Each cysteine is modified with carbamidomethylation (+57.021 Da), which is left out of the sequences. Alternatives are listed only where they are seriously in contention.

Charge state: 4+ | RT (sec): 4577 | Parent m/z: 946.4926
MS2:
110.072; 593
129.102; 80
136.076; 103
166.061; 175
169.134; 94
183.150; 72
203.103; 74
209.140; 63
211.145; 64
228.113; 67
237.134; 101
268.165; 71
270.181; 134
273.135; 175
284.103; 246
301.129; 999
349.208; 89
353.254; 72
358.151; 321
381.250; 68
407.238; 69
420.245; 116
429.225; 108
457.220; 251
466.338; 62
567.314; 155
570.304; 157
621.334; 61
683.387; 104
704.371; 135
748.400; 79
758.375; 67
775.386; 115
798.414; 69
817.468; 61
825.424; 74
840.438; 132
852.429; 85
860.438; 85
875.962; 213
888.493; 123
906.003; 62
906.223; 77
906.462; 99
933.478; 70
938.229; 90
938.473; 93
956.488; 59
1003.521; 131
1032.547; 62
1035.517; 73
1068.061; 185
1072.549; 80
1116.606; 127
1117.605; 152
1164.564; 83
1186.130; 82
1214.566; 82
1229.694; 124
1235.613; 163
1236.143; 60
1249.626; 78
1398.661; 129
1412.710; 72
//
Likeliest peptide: YHGVLLDASEEVVHVAVVDAPSHELLDALHFATTK
Estimated probability: 0.99
Modifications: none; Chemical formula: C171H264N44O53; Matched intensity: 72%; Observed mass: 3781.941 Da; Order not fixed by the main ion series: Y1-H2, A8-S9, P21-S22, H23-E24, A28-L29, T33-K35
Explained peaks: {"y3 +TTK": 349.208, "y4 +A": 420.245, "y5 +F": 567.314, "y6 +H": 704.371, "y8 +AL": 888.493, "y9 +D": 1003.521, "y10 +L": 1116.606, "y11 +L": 1229.694, "y13(2+) +HE": 748.400, "y15(2+) +PS": 840.438, "y16(2+) +A": 875.962, "y17(2+) +D": 933.478, "y19(2+) +VV": 1032.547, "y20(2+) +A": 1068.061, "y21(2+) +V": 1117.605, "y22(2+) +H": 1186.130, "b2 +YH": 301.129, "b3 +G": 358.151, "b4 +V": 457.220, "b5 +L": 570.304, "b6 +L": 683.387, "b7 +D": 798.414, "b9 +AS": 956.488, "b11 +EE": 1214.566, "b13 +VV": 1412.710, "b14(2+) +H": 775.386, "b16(2+) +VA": 860.438, "y1-H2O": 129.102, "b9-H2O": 938.473, "a2": 273.135, "a4": 429.225, "internal TT": 203.103, "internal VH-CO": 209.140, "internal VH": 237.134, "internal GVL": 270.181, "internal HGVL": 407.238, "imm(H)": 110.072, "imm(Y)": 136.076}

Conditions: The proteins had been digested by trypsin. MS2 spectra: HCD, acquired on Q Exactive HF.